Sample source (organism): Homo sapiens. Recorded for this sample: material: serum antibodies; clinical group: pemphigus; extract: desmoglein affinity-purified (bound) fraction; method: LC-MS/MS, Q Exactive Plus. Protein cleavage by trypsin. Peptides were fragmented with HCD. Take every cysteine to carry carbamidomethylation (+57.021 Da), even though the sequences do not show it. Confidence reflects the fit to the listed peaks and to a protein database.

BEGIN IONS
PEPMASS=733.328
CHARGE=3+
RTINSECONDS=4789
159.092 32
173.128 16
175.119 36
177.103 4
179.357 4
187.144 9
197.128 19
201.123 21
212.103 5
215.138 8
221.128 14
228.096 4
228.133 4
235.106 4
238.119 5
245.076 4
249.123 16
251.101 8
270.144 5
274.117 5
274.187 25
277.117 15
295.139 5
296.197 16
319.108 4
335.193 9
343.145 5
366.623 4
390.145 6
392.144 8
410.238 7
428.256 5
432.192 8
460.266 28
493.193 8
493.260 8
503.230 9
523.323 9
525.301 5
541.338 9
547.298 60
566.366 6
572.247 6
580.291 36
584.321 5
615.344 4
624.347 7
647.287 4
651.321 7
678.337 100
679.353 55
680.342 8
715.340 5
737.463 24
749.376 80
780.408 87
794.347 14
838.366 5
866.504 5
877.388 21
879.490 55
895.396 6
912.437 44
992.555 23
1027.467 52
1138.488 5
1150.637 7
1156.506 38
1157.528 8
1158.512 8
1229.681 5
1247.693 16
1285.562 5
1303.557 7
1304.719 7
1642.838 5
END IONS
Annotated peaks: 175.119 (y1 +R); 274.187 (y2 +V); 460.266 (y3 +W); 547.298 (y4 +S); 678.337 (y5 +M); 749.376 (y6 +A); 912.437 (y7 +Y); 1027.467 (y8 +D); 215.138 (a2); 159.092 (imm W)
Peptide: [Acetyl]-LSCTASGFTFGDYAMSWVR
How sure: 0.90
Mods: acetylation on the N-terminus
Matched intensity: 37%
Bond coverage: 8 of 18
From protein: Immunoglobulin heavy variable 3-49 (IGHV3-49, A0A0A0MS15)
Location: 39-57
Order taken from the database: L1-G11